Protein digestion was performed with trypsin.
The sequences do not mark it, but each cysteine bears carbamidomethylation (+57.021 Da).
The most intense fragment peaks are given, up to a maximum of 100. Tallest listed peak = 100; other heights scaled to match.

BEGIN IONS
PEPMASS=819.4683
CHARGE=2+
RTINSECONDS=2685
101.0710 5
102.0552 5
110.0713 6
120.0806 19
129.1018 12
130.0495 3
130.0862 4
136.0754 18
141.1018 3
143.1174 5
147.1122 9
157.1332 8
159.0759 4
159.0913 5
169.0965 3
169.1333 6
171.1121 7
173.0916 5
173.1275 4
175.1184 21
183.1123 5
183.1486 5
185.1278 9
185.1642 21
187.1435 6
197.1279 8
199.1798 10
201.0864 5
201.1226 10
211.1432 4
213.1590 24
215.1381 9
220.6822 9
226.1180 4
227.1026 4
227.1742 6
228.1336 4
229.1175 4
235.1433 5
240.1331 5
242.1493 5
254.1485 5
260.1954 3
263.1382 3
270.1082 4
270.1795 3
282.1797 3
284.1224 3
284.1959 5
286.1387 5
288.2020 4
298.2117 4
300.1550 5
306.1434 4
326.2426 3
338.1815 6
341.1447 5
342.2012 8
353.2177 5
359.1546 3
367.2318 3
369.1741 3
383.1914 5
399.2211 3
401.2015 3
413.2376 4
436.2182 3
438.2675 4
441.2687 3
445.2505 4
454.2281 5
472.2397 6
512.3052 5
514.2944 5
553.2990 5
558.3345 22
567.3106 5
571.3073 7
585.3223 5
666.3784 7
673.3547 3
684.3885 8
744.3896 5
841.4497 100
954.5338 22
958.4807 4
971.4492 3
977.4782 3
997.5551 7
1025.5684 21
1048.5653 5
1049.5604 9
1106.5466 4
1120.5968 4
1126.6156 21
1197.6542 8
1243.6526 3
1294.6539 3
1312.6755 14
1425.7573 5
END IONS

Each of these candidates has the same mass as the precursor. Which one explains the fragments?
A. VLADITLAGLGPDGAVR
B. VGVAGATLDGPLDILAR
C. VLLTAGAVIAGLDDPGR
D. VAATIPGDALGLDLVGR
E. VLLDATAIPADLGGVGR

E. Match counts for b and y ions: 9 for A, 2 for B, 5 for C, 3 for D and 17 for E.

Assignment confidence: confident, 99%
Assignments: [(141.1018, "int(PA-28)"), (143.1174, "int(LG-28)"), (157.1332, "int(AI-28)"), (169.0965, "int(PA)"), (171.1121, "int(LG)"), (173.0916, "int(AT)"), (175.1184, "y1"), (183.1486, "int(IP-28)"), (185.1278, "int(AI)"), (185.1642, "a2"), (199.1798, "int(LL-28)"), (201.1226, "int(LD-28)"), (211.1432, "int(IP)"), (213.1590, "b2"), (227.1742, "int(LL)"), (228.1336, "int(LGG)"), (229.1175, "int(LD)"), (282.1797, "int(AIP)"), (284.1224, "int(PAD)"), (286.1387, "int(DLG)"), (300.1550, "int(LDA)"), (326.2426, "b3"), (342.2012, "int(LLD)"), (353.2177, "int(AIPA)"), (359.1546, "int(DATA)"), (401.2015, "int(LDAT)"), (413.2376, "int(LLDA)"), (441.2687, "b4"), (445.2505, "y5"), (454.2281, "int(PADLG)"), (512.3052, "b5"), (558.3345, "y6"), (666.3784, "b7-18"), (673.3547, "y7"), (684.3885, "b7"), (744.3896, "y8"), (841.4497, "y9"), (954.5338, "y10"), (1025.5684, "y11"), (1126.6156, "y12"), (1197.6542, "y13"), (1312.6755, "y14"), (1425.7573, "y15")]